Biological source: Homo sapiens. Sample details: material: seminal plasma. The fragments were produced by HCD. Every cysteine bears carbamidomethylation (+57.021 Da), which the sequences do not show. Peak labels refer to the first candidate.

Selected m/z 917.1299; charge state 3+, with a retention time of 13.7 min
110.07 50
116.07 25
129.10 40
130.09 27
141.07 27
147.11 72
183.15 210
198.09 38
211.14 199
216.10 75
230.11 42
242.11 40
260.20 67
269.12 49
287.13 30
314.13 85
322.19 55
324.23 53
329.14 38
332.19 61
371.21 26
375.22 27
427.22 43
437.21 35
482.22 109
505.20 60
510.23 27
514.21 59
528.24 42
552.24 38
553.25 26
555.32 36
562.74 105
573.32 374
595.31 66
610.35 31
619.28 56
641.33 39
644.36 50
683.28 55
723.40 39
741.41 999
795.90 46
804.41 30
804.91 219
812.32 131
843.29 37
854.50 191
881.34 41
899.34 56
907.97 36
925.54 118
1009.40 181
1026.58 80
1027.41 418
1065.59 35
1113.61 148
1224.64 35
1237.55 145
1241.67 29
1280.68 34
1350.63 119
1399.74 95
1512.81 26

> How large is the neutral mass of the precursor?
The expression (m/z − 1.00728) × 3 evaluates to 2748.368 Da.

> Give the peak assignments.
147.11 y1 +K, 260.20 y2 +L, 375.22 y3 +D, 573.32 y5 +PT, 644.36 y6 +A, 741.41 y7 +P, 371.21 y7^2, 854.50 y8 +I, 925.54 y9 +A, 1026.58 y10 +T, 1113.61 y11 +S, 1241.67 y12 +Q, 1399.74 y14 +GT, 1512.81 y15 +I, 322.19 b3 +ALH, 437.21 b4 +D, 552.24 b5 +D, 683.28 b6 +M, 812.32 b7 +E, 1027.41 b9 +SQ, 514.21 b9^2, 562.74 b10^2 +P, 1237.55 b11 +L, 619.28 b11^2, 1350.63 b12 +I, 129.10 y1-18, 130.09 y1-17, 555.32 y5-18, 723.40 y7-18, 1224.64 y12-17, 881.34 b8-18, 1009.40 b9-18, 505.20 b9-18^2, 183.15 int(PL-28), 198.09 int(SQ-18), 211.14 int(PL), 216.10 int(SQ), 230.11 int(TQ), 269.12 int(GTQ-18), 287.13 int(GTQ), 314.13 int(PTD), 324.23 int(PLI), 427.22 int(PTDL), 482.22 int(PAPTD), 595.31 int(PAPTDL), 610.35 int(PLIGTQ), 110.07 H immonium

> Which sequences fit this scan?
  ALHDDMESQPLIGTQSTAIPAPTDLK: 99%

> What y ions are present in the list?
y1, y2, y3, y5, y6, y7, y8, y9, y10, y11, y12, y14 and y15.

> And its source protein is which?
Fibronectin (FN1, P02751), residues 1795 to 1820.

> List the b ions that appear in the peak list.
b3, b4, b5, b6, b7, b9, b10, b11 and b12.